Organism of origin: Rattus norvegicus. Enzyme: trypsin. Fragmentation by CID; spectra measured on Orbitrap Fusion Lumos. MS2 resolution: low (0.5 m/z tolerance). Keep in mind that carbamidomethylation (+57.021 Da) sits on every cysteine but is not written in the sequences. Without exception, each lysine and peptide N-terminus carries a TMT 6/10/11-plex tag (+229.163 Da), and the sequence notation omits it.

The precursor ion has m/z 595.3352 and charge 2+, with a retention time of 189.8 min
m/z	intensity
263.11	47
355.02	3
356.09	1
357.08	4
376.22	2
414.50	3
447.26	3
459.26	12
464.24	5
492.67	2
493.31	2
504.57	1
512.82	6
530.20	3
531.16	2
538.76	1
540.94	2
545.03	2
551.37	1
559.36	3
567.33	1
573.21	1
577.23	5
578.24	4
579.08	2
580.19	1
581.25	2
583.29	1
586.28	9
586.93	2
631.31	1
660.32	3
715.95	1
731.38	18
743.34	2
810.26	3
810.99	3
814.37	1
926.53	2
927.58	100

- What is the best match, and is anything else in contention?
  ETVTAPVPF, probability 0.98

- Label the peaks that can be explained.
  {"y2": 263.11, "y4": 459.26, "y5": 530.20, "b3": 559.36, "parent-18^2": 586.28, "b4": 660.32, "b5": 731.38, "b7": 927.58}

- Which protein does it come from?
  Elongation factor G, mitochondrial (Gfm1, Q07803), residues 527 to 535.

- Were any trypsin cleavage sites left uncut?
  The peptide contains none.